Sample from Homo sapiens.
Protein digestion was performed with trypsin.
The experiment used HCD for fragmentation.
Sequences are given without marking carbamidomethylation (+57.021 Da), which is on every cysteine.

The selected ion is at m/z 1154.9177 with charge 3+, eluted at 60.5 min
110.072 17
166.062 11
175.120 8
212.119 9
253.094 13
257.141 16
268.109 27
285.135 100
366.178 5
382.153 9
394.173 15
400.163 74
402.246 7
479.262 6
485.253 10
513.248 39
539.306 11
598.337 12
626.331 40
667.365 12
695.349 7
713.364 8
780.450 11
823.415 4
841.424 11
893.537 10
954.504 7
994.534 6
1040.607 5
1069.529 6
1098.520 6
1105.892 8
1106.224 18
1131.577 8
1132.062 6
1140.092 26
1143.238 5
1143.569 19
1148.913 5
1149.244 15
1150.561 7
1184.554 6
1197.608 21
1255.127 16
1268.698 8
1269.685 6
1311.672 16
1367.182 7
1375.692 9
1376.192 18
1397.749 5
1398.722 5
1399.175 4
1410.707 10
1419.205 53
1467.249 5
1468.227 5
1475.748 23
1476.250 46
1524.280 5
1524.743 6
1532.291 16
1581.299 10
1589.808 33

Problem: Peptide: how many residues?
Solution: Length: 28 residues.

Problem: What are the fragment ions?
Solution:
m/z 110.072: immonium H
m/z 175.120: y1
m/z 253.094: internal HD
m/z 257.141: a2
m/z 285.135: b2
m/z 366.178: internal HDL
m/z 382.153: b3-H2O
m/z 400.163: b3
m/z 402.246: y3
m/z 479.262: internal HDLL
m/z 485.253: a4
m/z 513.248: b4
m/z 539.306: y4
m/z 598.337: a5
m/z 626.331: b5
m/z 667.365: y5
m/z 695.349: b6-H2O
m/z 713.364: b6
m/z 780.450: y6
m/z 823.415: b7-H2O
m/z 841.424: b7
m/z 893.537: y7
m/z 954.504: b8
m/z 994.534: y16^2
m/z 1040.607: y8
m/z 1069.529: b9
m/z 1105.892: y27^3
m/z 1106.224: y27^3+i
m/z 1131.577: y18-NH3^2
m/z 1140.092: y18^2
m/z 1148.913: precursor-H2O^3
m/z 1149.244: precursor-NH3^3
m/z 1184.554: b10
m/z 1197.608: y19^2
m/z 1255.127: y20^2
m/z 1268.698: y10
m/z 1311.672: y21^2
m/z 1367.182: y22-NH3^2
m/z 1375.692: y22^2
m/z 1376.192: y22^2+i
m/z 1419.205: y23^2
m/z 1467.249: y24-NH3^2
m/z 1475.748: y24^2
m/z 1476.250: y24^2+i
m/z 1532.291: y25^2
m/z 1581.299: y26-NH3^2
m/z 1589.808: y26^2

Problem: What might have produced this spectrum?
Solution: FHDLLSQLDDQYSRFSLENNFLLQHNIR - near certain, 99%